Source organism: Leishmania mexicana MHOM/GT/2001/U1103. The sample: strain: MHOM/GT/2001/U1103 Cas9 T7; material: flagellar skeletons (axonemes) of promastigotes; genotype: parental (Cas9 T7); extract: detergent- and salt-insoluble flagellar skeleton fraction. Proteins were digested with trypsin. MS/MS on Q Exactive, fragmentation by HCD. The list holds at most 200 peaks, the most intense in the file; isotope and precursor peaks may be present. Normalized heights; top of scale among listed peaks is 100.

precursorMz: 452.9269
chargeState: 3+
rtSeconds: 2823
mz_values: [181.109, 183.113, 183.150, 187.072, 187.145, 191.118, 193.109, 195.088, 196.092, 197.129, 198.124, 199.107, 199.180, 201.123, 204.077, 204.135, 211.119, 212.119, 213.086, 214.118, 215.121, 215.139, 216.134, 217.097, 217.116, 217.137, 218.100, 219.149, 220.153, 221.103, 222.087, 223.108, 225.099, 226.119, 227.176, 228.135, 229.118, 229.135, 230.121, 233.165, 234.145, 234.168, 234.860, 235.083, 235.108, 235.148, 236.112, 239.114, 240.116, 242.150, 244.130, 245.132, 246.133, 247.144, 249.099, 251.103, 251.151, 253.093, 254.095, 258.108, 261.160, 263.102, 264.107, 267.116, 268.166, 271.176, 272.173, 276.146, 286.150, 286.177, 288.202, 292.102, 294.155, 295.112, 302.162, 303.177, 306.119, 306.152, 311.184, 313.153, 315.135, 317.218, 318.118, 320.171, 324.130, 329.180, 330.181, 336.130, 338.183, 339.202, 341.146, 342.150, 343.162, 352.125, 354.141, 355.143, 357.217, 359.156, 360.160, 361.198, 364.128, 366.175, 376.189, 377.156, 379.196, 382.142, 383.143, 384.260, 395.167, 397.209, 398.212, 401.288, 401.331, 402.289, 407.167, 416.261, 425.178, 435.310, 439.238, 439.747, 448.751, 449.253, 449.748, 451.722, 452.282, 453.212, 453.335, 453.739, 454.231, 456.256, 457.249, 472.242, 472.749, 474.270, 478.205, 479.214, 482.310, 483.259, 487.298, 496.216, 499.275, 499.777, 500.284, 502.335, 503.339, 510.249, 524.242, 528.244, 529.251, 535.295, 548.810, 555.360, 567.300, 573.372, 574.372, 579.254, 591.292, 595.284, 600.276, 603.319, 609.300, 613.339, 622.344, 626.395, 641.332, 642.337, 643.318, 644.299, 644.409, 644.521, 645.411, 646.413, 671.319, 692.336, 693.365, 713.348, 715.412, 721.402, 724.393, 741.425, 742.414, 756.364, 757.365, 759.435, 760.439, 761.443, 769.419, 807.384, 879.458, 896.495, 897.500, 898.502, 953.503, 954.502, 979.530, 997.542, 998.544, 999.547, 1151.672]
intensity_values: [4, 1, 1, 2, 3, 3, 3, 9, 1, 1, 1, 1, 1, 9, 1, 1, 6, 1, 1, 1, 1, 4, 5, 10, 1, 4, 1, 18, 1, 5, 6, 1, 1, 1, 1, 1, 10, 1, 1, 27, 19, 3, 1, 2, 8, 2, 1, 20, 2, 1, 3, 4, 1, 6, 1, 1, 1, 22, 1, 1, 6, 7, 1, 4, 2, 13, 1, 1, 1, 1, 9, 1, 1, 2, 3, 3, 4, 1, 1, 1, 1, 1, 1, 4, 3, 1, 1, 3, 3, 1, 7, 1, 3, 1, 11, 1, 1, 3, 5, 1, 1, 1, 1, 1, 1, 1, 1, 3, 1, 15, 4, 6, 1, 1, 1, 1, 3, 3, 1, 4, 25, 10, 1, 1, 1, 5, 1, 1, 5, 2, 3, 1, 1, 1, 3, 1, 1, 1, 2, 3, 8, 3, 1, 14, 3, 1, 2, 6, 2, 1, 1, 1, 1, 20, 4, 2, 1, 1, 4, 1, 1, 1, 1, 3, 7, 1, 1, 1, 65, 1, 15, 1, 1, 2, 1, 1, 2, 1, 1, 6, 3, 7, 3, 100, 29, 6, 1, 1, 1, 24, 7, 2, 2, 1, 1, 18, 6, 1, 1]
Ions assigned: 288.20 y2 +LR, 401.29 y3 +I, 502.34 y4 +T, 573.37 y5 +A, 644.41 y6 +A, 759.44 y7 +D, 896.50 y8 +H, 448.75 y8++, 997.54 y9 +T, 499.28 y9++, 548.81 y10++ +V, 622.34 y11++ +F, 261.16 b2 +LF, 271.18 y2-NH3, 384.26 y3-NH3, 555.36 y5-H2O, 626.40 y6-H2O, 741.43 y7-H2O, 742.41 y7-NH3, 439.75 y8-H2O++, 979.53 y9-H2O, 613.34 y11-H2O++, 233.17 a2, 183.11 internal VT-H2O, 187.07 internal DA, 187.15 internal TI-CO, 197.13 internal TI-H2O, 199.18 internal IL-CO, 201.12 internal VT, 211.12 internal TH-CO, 215.14 internal TI, 219.15 internal FV-CO, 221.10 internal TH-H2O, 225.10 internal HD-CO, 226.12 internal AAT-H2O, 227.18 internal IL, 239.11 internal TH, 244.13 internal AAT, 247.14 internal FV, 253.09 internal HD, 258.11 internal DAA, 268.17 internal ATI-H2O, 286.18 internal ATI, 320.17 internal VTH-H2O, 324.13 internal HDA, 336.13 internal THD-H2O, 338.18 internal VTH, 354.14 internal THD, 359.16 internal DAAT, 395.17 internal HDAA, 425.18 internal THDA, 453.21 internal VTHD, 220.15 internal FV-CO 13C, 234.17 a2 13C, 240.12 internal TH 13C, 254.10 internal HD 13C, 355.14 internal THD 13C, 402.29 y3 13C, 449.25 y8++ 13C, 499.78 y9++ 13C, 500.28 y9++ 13C2, 503.34 y4 13C, 574.37 y5 13C, 645.41 y6 13C, 646.41 y6 13C2, 760.44 y7 13C, 761.44 y7 13C2, 897.50 y8 13C, 898.50 y8 13C2, 998.54 y9 13C, 999.55 y9 13C2
Proposed peptides:
1. LFVTHDAATILR - 0.99
Modified residues: none
Molecular formula: C62H101N17O17
Calculated mass: 1355.7561 Da
Error: +2.0 ppm
Matched intensity: 68%
Cleavages seen: 10 of 11
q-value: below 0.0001
From protein: CCT-theta (LMXM_36_6910, E9AUC7)
Residues: 57-68
Organism: Leishmania mexicana
Measured neutral mass: 1355.759 Da
Probably mixed in: FDLMYSK, charge 2, m/z 452.22; its peaks: 234.15 y2, 263.10 b2, 376.19 b3, 397.21 y3, 641.33 y5, 756.36 y6